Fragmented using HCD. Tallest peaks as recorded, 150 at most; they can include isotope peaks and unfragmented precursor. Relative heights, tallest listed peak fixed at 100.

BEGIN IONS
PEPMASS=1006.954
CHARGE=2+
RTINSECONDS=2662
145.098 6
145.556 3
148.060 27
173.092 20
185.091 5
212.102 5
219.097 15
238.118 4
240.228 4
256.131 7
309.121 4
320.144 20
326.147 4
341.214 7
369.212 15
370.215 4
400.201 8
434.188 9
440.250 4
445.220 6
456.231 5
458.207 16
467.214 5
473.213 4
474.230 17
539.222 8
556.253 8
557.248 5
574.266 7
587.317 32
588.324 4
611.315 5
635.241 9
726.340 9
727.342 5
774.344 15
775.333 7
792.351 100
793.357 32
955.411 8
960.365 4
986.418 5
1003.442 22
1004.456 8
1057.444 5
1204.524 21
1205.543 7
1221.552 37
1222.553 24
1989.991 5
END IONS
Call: AFPSAINQDNYPNGGFTAE [90%]
PTMs: none
Matched intensity: 69%
Bonds covered: 8 of 18
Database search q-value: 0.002
Residues whose order the peaks leave open: A1-A5, N7-N10, P12-G15
Peaks accounted for: y1 +E at 148.060, y2 +A at 219.097, y3 +T at 320.144, y4 +F at 467.214, y8 at 792.351, y9 +Y at 955.411, b5 at 474.230, b6 +I at 587.317, b11 at 1221.552, y8-H2O at 774.344, b11-NH3 at 1204.524, internal-TA-CO at 145.098, internal-TA at 173.092, internal-PS at 185.091, internal-PN at 212.102, internal-PNGG at 326.147, internal-PSAI at 369.212, internal-PNGGF at 473.213, internal-PSAINQ at 611.315, internal-PSAI isotope at 370.215, b6 isotope at 588.324, y8 isotope at 793.357, b11 isotope at 1222.553